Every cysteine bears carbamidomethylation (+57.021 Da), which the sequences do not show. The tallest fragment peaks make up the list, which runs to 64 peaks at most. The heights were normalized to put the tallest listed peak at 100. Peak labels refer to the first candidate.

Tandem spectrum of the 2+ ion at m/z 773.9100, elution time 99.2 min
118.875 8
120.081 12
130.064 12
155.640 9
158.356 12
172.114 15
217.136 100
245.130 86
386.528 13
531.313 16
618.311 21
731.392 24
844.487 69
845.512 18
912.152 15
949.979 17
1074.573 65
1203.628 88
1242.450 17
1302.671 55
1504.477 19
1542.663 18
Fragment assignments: a2 217.136, b2 245.130, y5 618.311, y6 731.392, y7 844.487, y9 1074.573, y10 1203.628, y11 1302.671
Call: MLVETELLNELSR [0.99]
Molecular formula: C66H115N17O23S | Calculated mass: 1545.8072 Da | Precursor error: -1.2 ppm | Explained intensity: 72% | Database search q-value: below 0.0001 | Protein's organism: Saccharomyces cerevisiae | Residues whose order the peaks leave open: M1-L2, T5-E6, N9-R13

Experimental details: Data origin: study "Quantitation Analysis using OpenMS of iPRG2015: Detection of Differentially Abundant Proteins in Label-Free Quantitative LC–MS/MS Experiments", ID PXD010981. The sample was prepared from Saccharomyces cerevisiae. Sample details: strain: S288c (ATCC 204508); material: tryptic digest of whole cells with spiked-in protein digests; spike-in mixture: sample 1. The proteins were cleaved with trypsin. Mass spectrometer Q Exactive, fragmentation HCD.